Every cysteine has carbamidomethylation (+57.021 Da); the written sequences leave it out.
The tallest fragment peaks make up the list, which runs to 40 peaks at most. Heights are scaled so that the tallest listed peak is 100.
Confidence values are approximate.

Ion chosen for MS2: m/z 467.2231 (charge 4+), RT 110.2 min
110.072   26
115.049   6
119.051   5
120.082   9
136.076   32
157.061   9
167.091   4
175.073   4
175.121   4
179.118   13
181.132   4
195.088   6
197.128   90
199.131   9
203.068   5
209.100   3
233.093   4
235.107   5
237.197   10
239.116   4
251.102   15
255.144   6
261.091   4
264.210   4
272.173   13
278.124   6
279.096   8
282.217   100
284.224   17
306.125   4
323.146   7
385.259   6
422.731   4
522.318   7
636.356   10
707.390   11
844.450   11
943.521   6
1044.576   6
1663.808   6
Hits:
#1 SDYDFGHTVHANHLPR [99%]
PTMs: none; Mass error: +1.5 ppm; Share of listed intensity explained: 35%; Cleavages seen: 10 of 15; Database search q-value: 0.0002
Peak labels: 110.072 -> imm H | 120.082 -> imm F | 136.076 -> imm Y | 175.073 -> a2 | 175.121 -> y1 | 203.068 -> b2 | 255.144 -> y2-NH3 | 272.173 -> y2 | 323.146 -> internal HAN | 385.259 -> y3 | 422.731 -> y7++ | 522.318 -> y4 | 636.356 -> y5 | 707.390 -> y6 | 844.450 -> y7 | 943.521 -> y8 | 1044.576 -> y9 | 1663.808 -> y14

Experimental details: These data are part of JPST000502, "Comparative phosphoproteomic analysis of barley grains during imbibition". Embryos from imbibed half-grains were extracted in 8 M urea, digested with Lys-C and trypsin, and SDB-XC desalted. Phosphopeptides were enriched by HAMMOC titania tips and analysed by LC-MS/MS on a TripleTOF 5600. Recorded for this sample: organism: Hordeum vulgare; strain: Golden Promise; material: embryo; extract: phosphopeptide enrichment (HAMMOC, titania). enzyme=trypsin. Measured on TripleTOF 5600.